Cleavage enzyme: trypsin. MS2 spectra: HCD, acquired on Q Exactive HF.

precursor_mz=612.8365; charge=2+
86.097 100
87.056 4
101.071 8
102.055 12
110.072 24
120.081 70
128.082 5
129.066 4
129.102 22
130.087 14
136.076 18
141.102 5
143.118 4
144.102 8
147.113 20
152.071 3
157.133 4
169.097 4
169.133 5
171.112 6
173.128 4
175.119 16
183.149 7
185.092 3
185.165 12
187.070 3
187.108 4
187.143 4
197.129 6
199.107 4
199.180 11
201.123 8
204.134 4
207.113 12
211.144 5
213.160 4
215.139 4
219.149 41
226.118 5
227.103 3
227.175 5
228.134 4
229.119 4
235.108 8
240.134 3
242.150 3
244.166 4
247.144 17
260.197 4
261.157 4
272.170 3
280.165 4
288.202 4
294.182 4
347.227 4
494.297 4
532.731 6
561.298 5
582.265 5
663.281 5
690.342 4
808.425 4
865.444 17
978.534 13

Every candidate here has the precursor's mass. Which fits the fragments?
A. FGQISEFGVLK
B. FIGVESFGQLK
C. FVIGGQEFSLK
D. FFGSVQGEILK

Answer C: FVIGGQEFSLK.

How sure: 0.99
Explained peaks: 147.113 -> y1 | 260.197 -> y2 | 347.227 -> y3 | 494.297 -> y4 | 808.425 -> y7 | 865.444 -> y8 | 978.534 -> y9 | 247.144 -> b2 | 129.102 -> y1-H2O | 130.087 -> y1-NH3 | 219.149 -> a2 | 143.118 -> int(IG-CO) | 171.112 -> int(IG) | 173.128 -> int(SL-CO) | 185.165 -> int(VI-CO) | 201.123 -> int(SL) | 207.113 -> int(FS-CO) | 213.160 -> int(VI) | 228.134 -> int(IGG) | 235.108 -> int(FS) | 86.097 -> imm. L/I | 101.071 -> imm. Q | 102.055 -> imm. E | 120.081 -> imm. F